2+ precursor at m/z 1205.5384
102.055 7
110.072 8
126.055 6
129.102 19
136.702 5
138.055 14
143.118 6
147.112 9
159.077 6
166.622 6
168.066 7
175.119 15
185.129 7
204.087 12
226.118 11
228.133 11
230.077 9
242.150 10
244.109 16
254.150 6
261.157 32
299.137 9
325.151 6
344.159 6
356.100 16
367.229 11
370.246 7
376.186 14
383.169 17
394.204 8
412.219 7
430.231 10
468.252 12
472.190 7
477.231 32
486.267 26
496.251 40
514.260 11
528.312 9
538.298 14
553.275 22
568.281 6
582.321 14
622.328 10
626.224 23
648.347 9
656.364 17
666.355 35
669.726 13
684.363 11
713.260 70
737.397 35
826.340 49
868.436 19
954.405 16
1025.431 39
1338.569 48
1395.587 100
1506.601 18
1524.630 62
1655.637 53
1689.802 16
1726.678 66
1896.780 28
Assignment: GAGTGGLGLAMEGPSEAQLSC[Methylthio]TDNK
Probability: 0.99
Mods: methylthio (MMTS) blocking on C21
Calculated monoisotopic mass: 2409.0610 Da
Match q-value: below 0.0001
Stretches of unproven order: G1-G5, G6-L7, G8-L9, A10-M11, P14-E16
Fragment assignments: 102.055 -> immonium E; 129.102 -> y(1)-H2O; 147.112 -> y(1); 159.077 -> internal GT; 185.129 -> internal LA; 228.133 -> internal GGL; 230.077 -> internal DN; 242.150 -> internal QL; 261.157 -> y(2); 344.159 -> b(5); 376.186 -> y(3); 383.169 -> b(6)-H2O; 477.231 -> y(4); 486.267 -> a(7); 496.251 -> b(7)-H2O; 514.260 -> b(7); 553.275 -> b(8)-H2O; 626.224 -> y(5); 666.355 -> b(9)-H2O; 684.363 -> b(9); 713.260 -> y(6); 737.397 -> b(10)-H2O; 826.340 -> y(7); 868.436 -> b(11)-H2O; 954.405 -> y(8); 1025.431 -> y(9); 1338.569 -> y(12); 1395.587 -> y(13); 1506.601 -> y(14)-H2O; 1524.630 -> y(14); 1726.678 -> y(16); 1896.780 -> y(18)

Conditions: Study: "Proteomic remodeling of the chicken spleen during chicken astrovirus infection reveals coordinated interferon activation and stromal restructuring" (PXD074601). Organism of origin: Gallus gallus. The protease here was trypsin. Instrument for these spectra: Q Exactive.